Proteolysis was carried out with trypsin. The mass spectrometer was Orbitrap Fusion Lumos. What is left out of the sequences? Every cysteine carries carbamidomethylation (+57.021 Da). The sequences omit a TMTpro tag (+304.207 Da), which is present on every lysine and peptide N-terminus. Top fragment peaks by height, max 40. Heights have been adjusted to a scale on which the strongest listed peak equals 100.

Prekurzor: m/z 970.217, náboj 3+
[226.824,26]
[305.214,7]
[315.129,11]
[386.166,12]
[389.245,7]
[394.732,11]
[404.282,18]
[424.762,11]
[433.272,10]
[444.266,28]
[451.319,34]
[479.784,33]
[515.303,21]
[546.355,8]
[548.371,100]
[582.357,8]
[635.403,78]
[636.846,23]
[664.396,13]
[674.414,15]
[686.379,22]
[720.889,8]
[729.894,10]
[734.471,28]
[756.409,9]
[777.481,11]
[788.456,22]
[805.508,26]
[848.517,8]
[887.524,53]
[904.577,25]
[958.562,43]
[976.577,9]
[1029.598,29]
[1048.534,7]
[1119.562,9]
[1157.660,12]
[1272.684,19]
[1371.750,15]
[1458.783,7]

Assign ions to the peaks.
y1 +K 451.319
y2 +P 548.371
y3 +S 635.403
y4 +V 734.471
y5 +A 805.508
y6 +V 904.577
b1 +Q 433.272
b2 +L 546.355
b3 +Q 674.414
b4 +N 788.456
b5 +V 887.524
b6 +A 958.562
b7 +A 1029.598
b8 +Q 1157.660
b9 +D 1272.684
b10 +V 1371.750
b11 +S 1458.783
int AQD 315.129
int AAQD 386.166
tag ion 305.214

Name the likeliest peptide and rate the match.
  QLQNVAAQDVSAFSQIVAVSPK (secure, 99%)
Apparently also in the isolation window: VPYIAQVM[Oxidation]NDAPAVASTDYMK [z=3] - y2 582.357, b3 664.396, b4 777.481, b5 848.517, b6 976.577, y6 1048.534, y7 1119.562